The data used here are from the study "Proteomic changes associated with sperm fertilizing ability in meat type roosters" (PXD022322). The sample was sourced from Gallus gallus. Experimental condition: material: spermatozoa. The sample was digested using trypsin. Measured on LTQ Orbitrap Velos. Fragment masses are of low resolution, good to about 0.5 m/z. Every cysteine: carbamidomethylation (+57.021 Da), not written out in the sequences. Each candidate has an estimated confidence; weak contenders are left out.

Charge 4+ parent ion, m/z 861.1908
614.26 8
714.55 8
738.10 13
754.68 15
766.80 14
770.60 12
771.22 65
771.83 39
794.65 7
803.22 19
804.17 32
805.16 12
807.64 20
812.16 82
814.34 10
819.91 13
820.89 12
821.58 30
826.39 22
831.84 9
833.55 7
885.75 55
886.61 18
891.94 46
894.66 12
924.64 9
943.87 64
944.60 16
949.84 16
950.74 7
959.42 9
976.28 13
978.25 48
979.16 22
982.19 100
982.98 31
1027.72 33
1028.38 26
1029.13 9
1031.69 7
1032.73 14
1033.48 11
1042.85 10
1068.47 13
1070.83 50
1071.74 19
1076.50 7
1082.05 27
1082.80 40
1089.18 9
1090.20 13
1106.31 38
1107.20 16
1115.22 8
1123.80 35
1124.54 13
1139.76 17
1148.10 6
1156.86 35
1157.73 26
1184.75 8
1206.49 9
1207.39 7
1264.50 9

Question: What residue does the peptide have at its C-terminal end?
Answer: Arginine, i.e. R.

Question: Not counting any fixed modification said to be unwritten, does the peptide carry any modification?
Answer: No modifications to list.

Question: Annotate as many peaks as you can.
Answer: 826.39: y6, 1264.50: y10, 804.17: y13(2+) +VSR, 949.84: y15(2+) +KY, 978.25: y16(2+) +G, 1070.83: y18(2+) +GQ, 1106.31: y19(2+) +A, 1156.86: y20(2+) +T, 771.83: y20(3+), 1206.49: y21(2+) +V, 943.87: y25(3+), 982.19: y26(3+) +D, 1027.72: y27(3+) +H, 614.26: b5, 1031.69: b9

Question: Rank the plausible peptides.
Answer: VVYHDGVFNVTAGQGKYVSRPPFPPYVYER
Match confidence: 0.99
Could also be: none in contention

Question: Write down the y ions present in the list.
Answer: y6, y10, y13, y15, y16, y18, y19, y20, y21, y25, y26 and y27.

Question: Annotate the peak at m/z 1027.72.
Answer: Peak m/z 1027.72 -> y27(3+): the last 27 residues (HDGVFNVTAGQGKYVSRPPFPPYVYER), charge 3+.

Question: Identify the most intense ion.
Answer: The annotation at m/z 982.19 is y26(3+), which stands for the last 26 residues (DGVFNVTAGQGKYVSRPPFPPYVYER), charge 3+.